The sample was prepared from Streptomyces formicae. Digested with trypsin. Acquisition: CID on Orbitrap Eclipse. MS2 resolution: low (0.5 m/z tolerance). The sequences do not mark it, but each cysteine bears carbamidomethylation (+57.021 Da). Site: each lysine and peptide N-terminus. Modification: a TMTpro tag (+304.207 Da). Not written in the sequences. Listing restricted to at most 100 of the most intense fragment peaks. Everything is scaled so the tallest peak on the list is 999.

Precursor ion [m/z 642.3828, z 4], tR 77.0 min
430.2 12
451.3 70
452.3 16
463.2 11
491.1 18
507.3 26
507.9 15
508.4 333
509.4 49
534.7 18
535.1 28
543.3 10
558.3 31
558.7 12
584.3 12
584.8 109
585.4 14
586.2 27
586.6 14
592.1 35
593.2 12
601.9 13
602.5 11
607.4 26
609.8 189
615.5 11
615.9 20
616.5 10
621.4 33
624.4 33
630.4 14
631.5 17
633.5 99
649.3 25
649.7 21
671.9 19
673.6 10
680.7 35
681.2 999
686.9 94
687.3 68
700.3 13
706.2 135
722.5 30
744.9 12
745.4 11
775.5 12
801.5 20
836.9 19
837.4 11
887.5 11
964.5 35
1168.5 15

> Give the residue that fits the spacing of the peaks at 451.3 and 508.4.
Gap 57.1: glycine (G), residue mass 57.0.

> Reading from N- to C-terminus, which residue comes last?
K = lysine.

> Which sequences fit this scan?
STKPMATYLATATIGK
ID confidence: high

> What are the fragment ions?
y1 = 451.3, y1 isotope = 452.3, y2 = 508.4, y2 isotope = 509.4, y4 = 722.5, b9++ = 801.5, b13-H2O++ = 964.5

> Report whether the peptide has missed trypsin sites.
None present.